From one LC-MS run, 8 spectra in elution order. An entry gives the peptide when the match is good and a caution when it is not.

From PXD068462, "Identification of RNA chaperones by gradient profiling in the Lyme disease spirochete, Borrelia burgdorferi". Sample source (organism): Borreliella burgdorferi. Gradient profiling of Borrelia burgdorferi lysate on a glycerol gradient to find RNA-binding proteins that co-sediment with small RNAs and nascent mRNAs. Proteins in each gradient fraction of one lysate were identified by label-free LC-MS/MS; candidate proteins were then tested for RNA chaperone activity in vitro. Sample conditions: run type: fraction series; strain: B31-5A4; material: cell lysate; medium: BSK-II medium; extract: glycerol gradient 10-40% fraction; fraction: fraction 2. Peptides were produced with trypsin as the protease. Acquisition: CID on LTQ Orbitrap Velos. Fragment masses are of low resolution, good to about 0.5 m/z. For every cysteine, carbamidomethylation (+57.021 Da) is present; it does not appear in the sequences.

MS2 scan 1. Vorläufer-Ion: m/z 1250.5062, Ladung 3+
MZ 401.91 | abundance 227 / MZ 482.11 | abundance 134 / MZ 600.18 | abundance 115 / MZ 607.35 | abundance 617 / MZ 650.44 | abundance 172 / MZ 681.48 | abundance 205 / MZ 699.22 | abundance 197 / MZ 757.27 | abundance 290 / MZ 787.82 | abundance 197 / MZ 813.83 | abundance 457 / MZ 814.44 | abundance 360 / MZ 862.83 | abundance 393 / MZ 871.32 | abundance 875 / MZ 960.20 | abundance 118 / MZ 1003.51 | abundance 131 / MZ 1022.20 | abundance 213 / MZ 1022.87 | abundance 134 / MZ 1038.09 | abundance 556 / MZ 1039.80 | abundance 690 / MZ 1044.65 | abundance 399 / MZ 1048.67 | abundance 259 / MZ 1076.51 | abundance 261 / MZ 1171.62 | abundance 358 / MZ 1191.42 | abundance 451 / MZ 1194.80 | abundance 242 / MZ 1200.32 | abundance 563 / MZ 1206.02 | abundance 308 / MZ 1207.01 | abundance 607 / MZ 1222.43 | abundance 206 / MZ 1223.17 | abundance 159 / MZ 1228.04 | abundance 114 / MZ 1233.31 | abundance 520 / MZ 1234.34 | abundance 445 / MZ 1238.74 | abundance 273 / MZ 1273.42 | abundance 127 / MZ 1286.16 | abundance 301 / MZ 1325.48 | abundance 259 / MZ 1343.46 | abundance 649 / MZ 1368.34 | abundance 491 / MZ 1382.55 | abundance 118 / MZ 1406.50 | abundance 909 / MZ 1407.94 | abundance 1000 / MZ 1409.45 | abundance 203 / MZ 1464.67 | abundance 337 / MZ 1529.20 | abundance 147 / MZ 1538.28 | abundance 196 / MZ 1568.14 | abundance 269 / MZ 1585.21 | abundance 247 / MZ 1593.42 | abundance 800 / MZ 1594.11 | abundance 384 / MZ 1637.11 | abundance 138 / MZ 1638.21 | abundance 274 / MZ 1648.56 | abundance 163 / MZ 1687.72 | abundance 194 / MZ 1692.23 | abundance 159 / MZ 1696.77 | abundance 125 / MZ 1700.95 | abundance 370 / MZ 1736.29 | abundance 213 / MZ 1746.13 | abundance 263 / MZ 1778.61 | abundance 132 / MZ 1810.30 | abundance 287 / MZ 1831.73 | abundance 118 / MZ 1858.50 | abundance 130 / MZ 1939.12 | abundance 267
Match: KN(+0.98)PQSKASIEENADNNPEEEDDDDQNEESEQSN
Probability correct: 25%
Alternatives: KNPQ(+0.98)SKASIEENADNNPEEEDDDDQNEESEQSN - 20%; KNPQSKASIEENADNN(+0.98)PEEEDDDDQNEESEQSN - 15%; KNPQSKASIEENADN(+0.98)NPEEEDDDDQNEESEQSN - 10%
Annotated peaks for the first candidate:
y12	1409.45
b11++	607.35
b14++	757.27
b15++	814.44
b16++	871.32
b23++	1286.16
b24++	1343.46
b25++	1407.94
b26++	1464.67
b27++	1529.20
b28++	1593.42
b29++	1637.11

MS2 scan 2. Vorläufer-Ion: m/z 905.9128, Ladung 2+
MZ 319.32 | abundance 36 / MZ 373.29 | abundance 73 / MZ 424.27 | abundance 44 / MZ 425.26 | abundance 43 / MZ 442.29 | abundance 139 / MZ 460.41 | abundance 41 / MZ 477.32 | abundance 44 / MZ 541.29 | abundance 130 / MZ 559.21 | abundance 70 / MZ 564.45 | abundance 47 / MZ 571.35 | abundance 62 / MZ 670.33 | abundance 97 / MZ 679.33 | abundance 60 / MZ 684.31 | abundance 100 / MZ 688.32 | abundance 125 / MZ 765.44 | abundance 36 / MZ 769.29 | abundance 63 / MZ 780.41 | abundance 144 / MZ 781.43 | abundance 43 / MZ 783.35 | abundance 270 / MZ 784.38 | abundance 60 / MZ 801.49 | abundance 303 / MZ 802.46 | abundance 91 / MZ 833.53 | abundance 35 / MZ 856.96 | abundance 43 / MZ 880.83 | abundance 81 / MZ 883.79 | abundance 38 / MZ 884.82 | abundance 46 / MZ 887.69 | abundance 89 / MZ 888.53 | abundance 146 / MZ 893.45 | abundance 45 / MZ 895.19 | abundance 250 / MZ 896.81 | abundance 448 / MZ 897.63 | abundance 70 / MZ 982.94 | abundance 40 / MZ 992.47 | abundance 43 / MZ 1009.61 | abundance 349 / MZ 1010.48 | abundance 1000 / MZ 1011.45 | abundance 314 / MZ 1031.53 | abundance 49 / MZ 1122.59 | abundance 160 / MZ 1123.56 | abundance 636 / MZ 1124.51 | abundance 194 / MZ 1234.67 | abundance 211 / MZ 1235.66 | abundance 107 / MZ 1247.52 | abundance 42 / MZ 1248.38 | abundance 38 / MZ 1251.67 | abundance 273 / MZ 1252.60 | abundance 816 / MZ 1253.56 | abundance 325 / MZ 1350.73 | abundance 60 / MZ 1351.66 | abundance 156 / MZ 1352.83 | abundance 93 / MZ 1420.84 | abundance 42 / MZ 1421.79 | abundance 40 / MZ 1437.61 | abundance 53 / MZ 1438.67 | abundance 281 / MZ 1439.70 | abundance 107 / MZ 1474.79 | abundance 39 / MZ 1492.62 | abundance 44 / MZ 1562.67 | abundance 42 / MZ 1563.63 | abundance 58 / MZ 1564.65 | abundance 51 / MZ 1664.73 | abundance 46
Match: SGEVSVELN(+0.98)DTDSSAATK
Probability correct: 95%
Mods: deamidation on N9
Bonds covered: 12 of 17
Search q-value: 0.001
Annotated peaks:
y3	319.32
y5	477.32
y6	564.45
y7	679.33
y8	780.41
y10	1010.48
y11	1123.56
y12	1252.60
y13	1351.66
y14	1438.67
b6	559.21
b7	688.32
b8	801.49
b10	1031.53
b12	1247.52
b15	1492.62
b16	1563.63
b17	1664.73
y10-H2O	992.47
y12-H2O	1234.67
b5-H2O	442.29
b6-H2O	541.29
b7-H2O	670.33
b8-H2O	783.35
b15-H2O	1474.79
a9	888.53
parent-H2O++	896.81
y8 13C	781.43
b8 13C	802.46
y10 13C	1011.45
y11 13C	1124.51
y12-H2O 13C	1235.66
b12 13C	1248.38
y12 13C	1253.56
y13 13C	1352.83
y14 13C	1439.70
b16 13C	1564.65

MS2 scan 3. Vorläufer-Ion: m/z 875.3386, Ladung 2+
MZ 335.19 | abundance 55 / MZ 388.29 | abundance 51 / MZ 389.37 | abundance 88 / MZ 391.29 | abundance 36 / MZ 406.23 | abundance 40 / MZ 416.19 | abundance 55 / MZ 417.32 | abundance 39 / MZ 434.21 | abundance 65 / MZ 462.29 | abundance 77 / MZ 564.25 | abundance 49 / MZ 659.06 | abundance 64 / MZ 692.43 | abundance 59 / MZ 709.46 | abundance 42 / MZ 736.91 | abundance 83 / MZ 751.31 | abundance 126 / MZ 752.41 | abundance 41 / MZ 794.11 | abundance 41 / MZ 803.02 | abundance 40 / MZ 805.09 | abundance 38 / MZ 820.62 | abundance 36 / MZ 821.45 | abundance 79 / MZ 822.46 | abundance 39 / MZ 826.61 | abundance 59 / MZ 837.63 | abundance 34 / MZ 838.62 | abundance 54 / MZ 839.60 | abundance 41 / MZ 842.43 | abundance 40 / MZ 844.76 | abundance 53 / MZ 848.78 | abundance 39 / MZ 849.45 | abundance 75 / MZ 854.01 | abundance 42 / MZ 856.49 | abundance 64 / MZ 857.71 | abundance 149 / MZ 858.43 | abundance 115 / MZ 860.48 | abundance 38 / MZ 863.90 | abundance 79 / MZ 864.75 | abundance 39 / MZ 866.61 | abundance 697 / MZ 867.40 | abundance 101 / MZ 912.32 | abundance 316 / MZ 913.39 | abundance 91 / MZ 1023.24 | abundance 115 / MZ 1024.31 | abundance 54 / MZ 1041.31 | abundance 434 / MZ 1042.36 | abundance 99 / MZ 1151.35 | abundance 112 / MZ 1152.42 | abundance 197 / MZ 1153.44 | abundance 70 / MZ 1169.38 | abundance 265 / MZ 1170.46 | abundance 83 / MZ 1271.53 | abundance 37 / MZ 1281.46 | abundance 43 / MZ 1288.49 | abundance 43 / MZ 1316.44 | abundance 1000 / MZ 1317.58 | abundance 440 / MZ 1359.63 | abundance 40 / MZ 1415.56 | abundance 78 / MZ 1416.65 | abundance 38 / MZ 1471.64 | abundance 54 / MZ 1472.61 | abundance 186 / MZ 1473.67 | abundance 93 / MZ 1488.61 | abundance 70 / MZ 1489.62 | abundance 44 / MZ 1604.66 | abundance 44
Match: none found

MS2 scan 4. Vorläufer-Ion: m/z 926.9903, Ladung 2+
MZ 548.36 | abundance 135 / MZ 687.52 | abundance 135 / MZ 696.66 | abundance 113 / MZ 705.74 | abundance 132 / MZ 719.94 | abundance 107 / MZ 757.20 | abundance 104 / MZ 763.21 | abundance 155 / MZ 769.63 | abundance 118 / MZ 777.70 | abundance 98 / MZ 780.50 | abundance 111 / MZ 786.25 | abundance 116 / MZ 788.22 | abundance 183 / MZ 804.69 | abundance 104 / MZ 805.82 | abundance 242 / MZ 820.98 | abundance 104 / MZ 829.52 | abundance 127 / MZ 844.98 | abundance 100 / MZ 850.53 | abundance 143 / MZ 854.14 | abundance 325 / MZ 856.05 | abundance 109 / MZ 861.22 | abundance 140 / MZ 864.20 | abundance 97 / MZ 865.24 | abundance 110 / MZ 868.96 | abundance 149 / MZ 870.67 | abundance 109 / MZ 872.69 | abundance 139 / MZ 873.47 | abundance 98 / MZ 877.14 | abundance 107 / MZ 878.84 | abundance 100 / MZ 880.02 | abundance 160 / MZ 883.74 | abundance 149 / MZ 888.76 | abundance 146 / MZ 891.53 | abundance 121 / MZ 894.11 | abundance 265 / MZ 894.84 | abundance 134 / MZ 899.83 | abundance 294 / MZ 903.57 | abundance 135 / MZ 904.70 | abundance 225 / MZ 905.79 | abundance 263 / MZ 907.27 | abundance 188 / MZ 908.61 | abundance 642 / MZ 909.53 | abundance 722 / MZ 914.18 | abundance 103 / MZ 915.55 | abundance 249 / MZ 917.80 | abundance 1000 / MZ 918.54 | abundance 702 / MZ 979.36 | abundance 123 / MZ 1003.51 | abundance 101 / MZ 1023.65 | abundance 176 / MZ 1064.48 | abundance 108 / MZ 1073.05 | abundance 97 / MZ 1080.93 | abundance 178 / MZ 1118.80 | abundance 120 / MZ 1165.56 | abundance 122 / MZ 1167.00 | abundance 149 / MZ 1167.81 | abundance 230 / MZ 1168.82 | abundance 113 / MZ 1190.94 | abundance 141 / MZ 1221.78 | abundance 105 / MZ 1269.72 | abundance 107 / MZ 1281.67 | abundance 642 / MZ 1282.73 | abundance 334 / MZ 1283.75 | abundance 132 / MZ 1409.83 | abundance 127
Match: LESIKNSTEYAIENLK with an M+1 precursor
Probability correct: 98%
Mods: none
Bonds covered: 6 of 15
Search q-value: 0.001
Annotated peaks:
y6	687.52
y7	850.53
y10	1167.81
y11	1281.67
y12	1409.83
y12++	705.74
y14++	805.82
b10	1165.56
parent-H2O++	917.80
y10 13C	1168.82
y11 13C	1282.73

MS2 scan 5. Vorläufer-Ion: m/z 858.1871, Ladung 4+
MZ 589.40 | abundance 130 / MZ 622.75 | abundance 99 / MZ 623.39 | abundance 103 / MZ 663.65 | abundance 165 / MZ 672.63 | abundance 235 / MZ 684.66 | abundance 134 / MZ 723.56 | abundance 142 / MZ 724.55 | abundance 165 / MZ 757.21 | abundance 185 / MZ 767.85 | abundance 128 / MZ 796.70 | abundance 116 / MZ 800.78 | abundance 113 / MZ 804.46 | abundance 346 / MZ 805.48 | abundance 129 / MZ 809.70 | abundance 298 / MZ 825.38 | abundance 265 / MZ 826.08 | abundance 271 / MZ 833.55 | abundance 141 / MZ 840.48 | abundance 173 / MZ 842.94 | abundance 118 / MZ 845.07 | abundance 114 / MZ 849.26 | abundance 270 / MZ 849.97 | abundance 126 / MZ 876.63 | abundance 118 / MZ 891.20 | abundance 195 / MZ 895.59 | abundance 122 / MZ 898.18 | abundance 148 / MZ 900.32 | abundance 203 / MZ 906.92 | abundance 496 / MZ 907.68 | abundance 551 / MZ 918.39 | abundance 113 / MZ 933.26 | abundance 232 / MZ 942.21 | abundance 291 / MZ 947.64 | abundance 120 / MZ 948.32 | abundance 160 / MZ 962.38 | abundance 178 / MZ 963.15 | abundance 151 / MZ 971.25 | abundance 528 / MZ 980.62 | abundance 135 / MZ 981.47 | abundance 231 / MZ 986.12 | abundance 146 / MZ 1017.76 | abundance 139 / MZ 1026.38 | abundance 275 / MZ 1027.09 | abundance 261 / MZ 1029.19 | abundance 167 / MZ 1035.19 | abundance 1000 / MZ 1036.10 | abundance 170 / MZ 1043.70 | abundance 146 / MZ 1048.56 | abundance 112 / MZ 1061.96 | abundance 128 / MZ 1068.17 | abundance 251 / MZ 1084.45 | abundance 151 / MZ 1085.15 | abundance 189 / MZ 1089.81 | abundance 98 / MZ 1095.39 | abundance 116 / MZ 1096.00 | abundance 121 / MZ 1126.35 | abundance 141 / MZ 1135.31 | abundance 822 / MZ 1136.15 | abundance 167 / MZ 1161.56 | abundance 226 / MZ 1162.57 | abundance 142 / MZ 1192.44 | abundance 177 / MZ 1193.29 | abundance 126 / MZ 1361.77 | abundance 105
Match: DLVFTKENTITVQQYDSN(+0.98)GTKLEGSAVEITK
Probability correct: 85%
Mods: deamidation on N18
Bonds covered: 12 of 30
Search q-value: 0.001
Annotated peaks:
y5	589.40
y8	804.46
y9	933.26
y15++	767.85
y16++	825.38
y17++	906.92
y18++	971.25
y19++	1035.19
y20++	1084.45
y21++	1135.31
b9	1048.56
b10	1161.56
b12	1361.77
b15++	891.20
b21++	1192.44
y8 13C	805.48
b10 13C	1162.57

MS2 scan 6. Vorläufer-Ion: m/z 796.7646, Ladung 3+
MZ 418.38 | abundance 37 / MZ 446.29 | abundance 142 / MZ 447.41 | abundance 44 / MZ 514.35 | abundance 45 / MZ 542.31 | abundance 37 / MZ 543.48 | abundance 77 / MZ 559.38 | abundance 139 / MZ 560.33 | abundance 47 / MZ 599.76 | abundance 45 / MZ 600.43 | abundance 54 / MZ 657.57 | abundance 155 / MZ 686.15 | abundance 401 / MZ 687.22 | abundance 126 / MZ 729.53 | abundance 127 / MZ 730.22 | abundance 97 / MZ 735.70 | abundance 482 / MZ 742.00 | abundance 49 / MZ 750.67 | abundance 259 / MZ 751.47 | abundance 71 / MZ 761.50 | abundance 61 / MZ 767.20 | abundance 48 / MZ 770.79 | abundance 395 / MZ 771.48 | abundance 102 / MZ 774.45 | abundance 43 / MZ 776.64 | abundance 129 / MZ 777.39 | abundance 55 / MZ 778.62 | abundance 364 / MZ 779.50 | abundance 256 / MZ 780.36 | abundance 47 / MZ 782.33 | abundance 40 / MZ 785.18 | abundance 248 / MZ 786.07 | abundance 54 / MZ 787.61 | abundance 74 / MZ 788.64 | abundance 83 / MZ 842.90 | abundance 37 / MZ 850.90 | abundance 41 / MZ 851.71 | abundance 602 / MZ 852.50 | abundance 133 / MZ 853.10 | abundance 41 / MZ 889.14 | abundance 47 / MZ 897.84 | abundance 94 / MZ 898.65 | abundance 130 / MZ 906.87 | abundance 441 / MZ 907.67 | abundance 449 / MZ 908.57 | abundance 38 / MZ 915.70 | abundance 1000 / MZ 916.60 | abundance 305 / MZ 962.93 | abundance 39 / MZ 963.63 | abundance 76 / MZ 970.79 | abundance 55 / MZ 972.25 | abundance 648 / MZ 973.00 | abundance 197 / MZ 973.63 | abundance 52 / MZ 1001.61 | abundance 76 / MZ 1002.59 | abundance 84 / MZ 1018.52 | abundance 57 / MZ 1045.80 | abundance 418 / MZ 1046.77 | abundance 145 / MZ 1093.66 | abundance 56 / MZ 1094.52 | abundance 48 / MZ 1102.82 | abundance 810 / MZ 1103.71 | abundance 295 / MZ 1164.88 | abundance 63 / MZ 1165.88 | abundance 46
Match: AINFIQTTEGN(+0.98)LNEVEKVLVR
Probability correct: 65%
Alternatives: AINFIQTTEGNLN(+0.98)EVEKVLVR - 30%
Annotated peaks for the first candidate:
y11++	657.57
y12++	686.15
y13++	750.67
y15++	851.71
y16++	915.70
y17++	972.25
y18++	1045.80
y19++	1102.82
y19+++	735.70
b4	446.29
b5	559.38
b7	788.64
b9	1018.52
b5-NH3	542.31
b7-NH3	771.48
b4 13C	447.41
b5 13C	560.33

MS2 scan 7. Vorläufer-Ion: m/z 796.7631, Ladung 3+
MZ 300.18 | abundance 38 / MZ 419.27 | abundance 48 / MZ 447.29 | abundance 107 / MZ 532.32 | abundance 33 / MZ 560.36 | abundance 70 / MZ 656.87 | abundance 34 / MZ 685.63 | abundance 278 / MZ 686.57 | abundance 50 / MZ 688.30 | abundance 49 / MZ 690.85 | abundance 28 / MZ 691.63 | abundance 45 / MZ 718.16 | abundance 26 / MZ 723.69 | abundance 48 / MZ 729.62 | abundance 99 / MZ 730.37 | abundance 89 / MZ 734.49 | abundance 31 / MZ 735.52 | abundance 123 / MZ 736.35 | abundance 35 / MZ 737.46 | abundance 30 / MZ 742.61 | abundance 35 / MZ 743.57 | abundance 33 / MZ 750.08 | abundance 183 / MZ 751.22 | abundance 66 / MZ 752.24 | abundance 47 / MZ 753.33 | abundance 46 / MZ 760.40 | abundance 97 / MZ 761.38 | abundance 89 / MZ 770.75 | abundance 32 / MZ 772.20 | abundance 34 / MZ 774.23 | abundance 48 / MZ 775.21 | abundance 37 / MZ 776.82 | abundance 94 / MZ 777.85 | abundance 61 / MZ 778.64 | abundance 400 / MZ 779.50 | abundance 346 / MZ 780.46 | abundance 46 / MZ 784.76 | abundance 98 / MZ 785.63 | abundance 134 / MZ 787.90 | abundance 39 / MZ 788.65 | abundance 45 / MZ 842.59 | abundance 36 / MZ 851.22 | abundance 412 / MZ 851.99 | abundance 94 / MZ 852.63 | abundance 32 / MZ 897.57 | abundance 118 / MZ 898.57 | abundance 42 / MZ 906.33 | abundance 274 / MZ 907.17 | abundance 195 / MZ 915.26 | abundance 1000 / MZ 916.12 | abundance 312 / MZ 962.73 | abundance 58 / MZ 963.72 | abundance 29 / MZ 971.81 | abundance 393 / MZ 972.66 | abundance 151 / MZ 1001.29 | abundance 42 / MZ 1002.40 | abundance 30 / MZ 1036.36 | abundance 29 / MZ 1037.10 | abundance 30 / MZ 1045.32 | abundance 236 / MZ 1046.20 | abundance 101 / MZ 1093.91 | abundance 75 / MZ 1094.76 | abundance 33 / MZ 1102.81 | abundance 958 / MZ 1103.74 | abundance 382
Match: AIN(+0.98)FIQTTEGNLNEVEKVLVR
Probability correct: 98%
Mods: deamidation on N3
Bonds covered: 9 of 20
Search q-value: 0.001
Annotated peaks:
y7	842.59
y11++	656.87
y12++	685.63
y13++	750.08
y15++	851.22
y16++	915.26
y18++	1045.32
y19++	1102.81
y19+++	735.52
b3	300.18
b4	447.29
b5	560.36
b6	688.30
y16-H2O++ or y16-NH3++	906.33
y17++ or y8	971.81

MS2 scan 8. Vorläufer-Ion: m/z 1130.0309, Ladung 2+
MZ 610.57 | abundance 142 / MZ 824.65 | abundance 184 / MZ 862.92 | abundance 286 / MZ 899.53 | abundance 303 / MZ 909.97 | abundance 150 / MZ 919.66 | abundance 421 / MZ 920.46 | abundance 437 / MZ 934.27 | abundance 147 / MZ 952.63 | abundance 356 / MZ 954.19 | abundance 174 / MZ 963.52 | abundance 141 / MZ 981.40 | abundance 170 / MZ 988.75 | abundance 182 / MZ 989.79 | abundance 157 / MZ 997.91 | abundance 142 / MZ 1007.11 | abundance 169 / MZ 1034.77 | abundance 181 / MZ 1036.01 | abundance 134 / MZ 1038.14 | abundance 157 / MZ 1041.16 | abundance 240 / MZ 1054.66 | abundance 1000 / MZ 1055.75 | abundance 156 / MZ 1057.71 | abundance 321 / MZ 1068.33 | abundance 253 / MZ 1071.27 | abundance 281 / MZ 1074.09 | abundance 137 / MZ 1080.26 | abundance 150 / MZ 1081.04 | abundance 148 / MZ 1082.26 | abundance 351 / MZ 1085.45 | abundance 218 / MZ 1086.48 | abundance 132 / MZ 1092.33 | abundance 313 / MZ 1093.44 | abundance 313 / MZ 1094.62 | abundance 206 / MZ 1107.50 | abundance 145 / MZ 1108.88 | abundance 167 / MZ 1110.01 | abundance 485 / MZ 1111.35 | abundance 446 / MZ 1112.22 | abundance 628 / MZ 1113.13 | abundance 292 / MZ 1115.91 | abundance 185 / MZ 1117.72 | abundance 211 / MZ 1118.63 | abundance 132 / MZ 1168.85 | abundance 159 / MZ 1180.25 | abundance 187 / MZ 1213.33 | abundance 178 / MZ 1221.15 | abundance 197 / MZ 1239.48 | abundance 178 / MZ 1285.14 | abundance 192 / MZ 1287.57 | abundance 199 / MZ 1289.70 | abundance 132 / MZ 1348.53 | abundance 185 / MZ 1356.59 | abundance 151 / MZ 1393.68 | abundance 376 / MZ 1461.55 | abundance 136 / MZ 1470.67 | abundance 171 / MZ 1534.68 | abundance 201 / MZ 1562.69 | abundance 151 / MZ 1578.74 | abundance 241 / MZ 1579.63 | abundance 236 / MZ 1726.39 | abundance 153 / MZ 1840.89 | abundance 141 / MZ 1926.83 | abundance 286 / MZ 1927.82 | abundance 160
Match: QTLIFTTEDDNN(+0.98)WFLSSIN
Probability correct: 50%
Annotated peaks:
y8	981.40
b8	934.27
b12	1393.68
b16	1926.83
y8-H2O	963.52
b13-NH3	1562.69
b16 13C	1927.82